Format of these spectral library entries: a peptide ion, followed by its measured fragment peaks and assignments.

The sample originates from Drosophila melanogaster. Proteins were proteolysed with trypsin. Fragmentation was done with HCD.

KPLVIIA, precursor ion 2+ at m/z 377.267
110.072,"1.6"
120.081,"6.9"
129.103,"5.7"
136.076,"21.2"
166.087,"3.9"
175.120,"1.2"
183.150,"2.8"
185.166,"28.7" internal-LV-CO
187.108,"2.5"
197.166,"2.1"
199.181,"2.1" internal-II-CO
203.140,"13.6" y2
211.145,"8.3" b4-NH3^2+
213.161,"12.8" internal-LV
215.103,"4.9"
226.156,"6.9" b2
227.176,"2.3" internal-II
242.187,"1.5"
265.155,"3.7"
303.402,"3.8"
310.214,"21.2" internal-PLV
311.245,"1.4" a3
321.230,"7.2" b3-H2O
325.224,"1.5"
339.240,"16.7" b3
361.199,"1.0"
393.287,"1.5"
395.303,"4.7"
410.314,"1.7" a4
420.298,"1.3" b4-H2O
423.298,"14.4" internal-PLVI
434.315,"1.8"
438.309,"34.8" b4
452.325,"7.0"
482.336,"1.0"
506.371,"2.9"
523.398,"13.9" a5
533.383,"4.3" b5-H2O
536.383,"1.4" internal-PLVII
551.394,"100.0" b5
565.409,"2.4"
636.484,"3.8" a6
664.478,"13.9" b6
674.973,"1.1"
Reliability: 0.95

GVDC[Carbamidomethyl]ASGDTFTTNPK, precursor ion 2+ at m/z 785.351
120.082,"10.8" imm(F)
129.103,"52.5" a2
130.086,"7.7" y1-NH3
133.044,"13.2" imm(C(cam))
133.061,"18.2"
136.076,"7.7"
147.113,"18.0" y1
155.082,"7.1"
157.098,"16.5" b2
173.129,"8.2"
175.119,"16.0"
183.113,"7.2"
200.140,"10.4"
201.124,"8.8"
210.026,"22.2"
211.324,"100.0"
216.099,"15.6" internal-ASG
228.134,"7.0"
232.076,"12.8"
244.166,"16.3" y2
256.094,"14.7"
272.125,"20.1" b3
276.066,"16.9"
289.152,"12.3"
303.401,"31.5"
309.161,"9.6"
315.168,"7.9"
327.202,"7.7"
341.183,"8.4" y3-NH3
345.215,"30.6"
347.103,"9.3" internal-DC[Carbamidomethyl]A
358.210,"13.9" y3
404.125,"10.5"
438.493,"7.0"
453.283,"7.3"
459.260,"13.9" y4
536.254,"7.7"
554.259,"8.6"
560.307,"7.0" y5
655.305,"6.7"
707.375,"8.6" y6
749.285,"6.6"
792.436,"7.4"
802.253,"6.8"
808.419,"18.9" y7
881.431,"8.4"
902.463,"21.2"
916.485,"6.7"
923.454,"7.1" y8
925.440,"20.5"
980.469,"38.4" y9
1017.541,"9.9"
1024.514,"12.3"
1067.502,"64.2" y10
1081.552,"9.4"
1095.548,"19.1"
1120.520,"7.4" y11-H2O
1138.584,"69.1"
1152.651,"7.5"
1208.567,"7.3"
1216.767,"7.8"
1226.583,"7.5"
1246.357,"6.8"
1413.597,"8.6" y13
Reliability: 0.99

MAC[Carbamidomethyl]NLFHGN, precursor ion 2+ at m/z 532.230
101.072,"29.2"
104.054,"100.0" imm(M)
110.072,"76.8" imm(H)
115.087,"10.2"
120.082,"48.8" imm(F)
129.103,"87.3"
130.070,"23.8"
130.087,"28.6"
133.044,"50.5" imm(C(cam))
136.076,"63.8"
147.113,"48.2"
159.092,"17.5"
173.057,"15.9" y2-NH3
173.129,"14.5"
175.091,"84.9" a2
175.120,"64.3"
177.103,"37.2"
185.166,"11.8"
190.083,"12.9" y2
195.089,"24.3"
197.129,"11.7"
200.140,"12.2"
201.125,"14.4"
203.086,"44.0" b2
205.099,"18.0"
213.161,"13.8"
220.927,"13.0"
232.076,"10.3"
233.130,"19.7"
244.094,"12.5"
244.167,"11.1"
265.120,"16.2"
285.135,"22.8"
288.205,"17.3"
293.114,"11.3"
300.175,"15.6"
303.394,"67.9"
306.145,"12.9"
319.164,"18.2"
327.143,"71.3" y3
341.220,"11.0"
379.670,"16.4"
388.166,"14.9" internal-C[Carbamidomethyl]NL
398.220,"11.2" internal-LFH
416.298,"13.0"
438.276,"10.3"
439.175,"12.1"
474.211,"40.6" y4
498.216,"26.1"
587.298,"23.7" y5
661.279,"42.5"
672.295,"13.6"
676.764,"17.9"
684.313,"12.3" y6-NH3
699.416,"15.2"
701.341,"30.3" y6
706.383,"19.8"
707.323,"14.5"
743.334,"12.1"
758.333,"84.2"
844.343,"23.4" y7-NH3
861.369,"42.7" y7
932.410,"28.2" y8
949.466,"11.0"
Reliability: 0.99

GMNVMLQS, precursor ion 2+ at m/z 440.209
101.072,"44.4" imm(Q)
102.056,"11.2"
104.054,"22.3" imm(M)
106.051,"55.8" y1
110.072,"13.1"
113.072,"100.0"
120.082,"35.6"
129.066,"9.4"
129.103,"51.1"
130.087,"10.3"
131.118,"9.4"
141.103,"6.4"
142.111,"6.5"
147.114,"15.5"
161.075,"49.7" a2
169.098,"7.5"
175.120,"22.9"
183.114,"7.5"
183.150,"6.2"
186.125,"27.4"
187.145,"20.8"
188.072,"10.5"
189.070,"32.2" b2
199.072,"11.7"
199.181,"12.6"
201.124,"68.4"
211.145,"7.2"
214.120,"32.7"
215.140,"7.3"
216.099,"40.9" y2-H2O
217.083,"47.0" y2-NH3
217.138,"26.9"
231.117,"7.5"
234.110,"17.5" y2
242.151,"27.5"
245.133,"13.0"
274.189,"14.2"
303.113,"42.5" b3
303.385,"7.3"
303.407,"19.9"
329.183,"9.2" y3-H2O
345.160,"26.2" internal-MNV
357.160,"6.4"
373.191,"10.3" internal-MLQ
374.186,"20.7" a4
383.176,"7.3"
391.738,"11.3"
402.183,"33.3" b4
406.162,"8.1"
444.295,"7.4"
457.225,"10.0"
459.247,"7.8"
470.245,"6.5"
505.229,"8.4" a5
516.197,"9.0" b5-NH3
533.224,"18.7" b5
553.282,"9.1"
572.335,"13.9"
629.280,"6.2" b6-NH3
633.328,"6.3"
634.340,"6.5"
646.308,"7.1" b6
651.337,"29.0"
685.418,"11.8"
Reliability: 0.99